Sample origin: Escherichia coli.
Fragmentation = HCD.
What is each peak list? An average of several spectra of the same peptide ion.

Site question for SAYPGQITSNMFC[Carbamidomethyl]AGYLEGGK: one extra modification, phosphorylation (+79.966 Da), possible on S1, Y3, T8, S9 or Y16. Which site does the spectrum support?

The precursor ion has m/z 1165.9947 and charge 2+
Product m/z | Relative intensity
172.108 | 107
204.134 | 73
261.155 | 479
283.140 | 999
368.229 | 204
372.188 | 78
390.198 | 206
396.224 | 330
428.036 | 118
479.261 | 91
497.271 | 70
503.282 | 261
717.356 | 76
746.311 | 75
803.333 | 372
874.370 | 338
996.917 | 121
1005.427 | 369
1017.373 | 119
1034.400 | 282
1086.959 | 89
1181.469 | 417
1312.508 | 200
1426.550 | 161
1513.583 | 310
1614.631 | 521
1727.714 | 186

The observation of y_7 at 803.333, y_8 at 874.370 and y_10 at 1181.469 is consistent with Y16 and inconsistent with S9. Judged by y_7 at 803.333, y_8 at 874.370 and y_10 at 1181.469, the fit is to Y16 and not to T8. Fits Y16, not Y3: y_7 at 803.333, y_10 at 1181.469 and y_14 at 1614.631. The modified residue is Y16: SAYPGQITSNMFC[Carbamidomethyl]AGY[Phospho]LEGGK.

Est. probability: 99%
Fragment annotation:
- 204.134: y_2
- 261.155: y_3
- 283.140: PGQ internal
- 372.188: y_4-H2O
- 390.198: y_4
- 396.224: PGQI internal
- 497.271: PGQIT internal
- 503.282: y_5
- 717.356: b_7
- 746.311: y_6
- 803.333: y_7
- 874.370: y_8
- 996.917: y_18-NH3^2+
- 1005.427: y_18^2+
- 1017.373: y_9-NH3
- 1034.400: y_9
- 1086.959: y_19^2+
- 1181.469: y_10
- 1312.508: y_11
- 1426.550: y_12
- 1513.583: y_13
- 1614.631: y_14
- 1727.714: y_15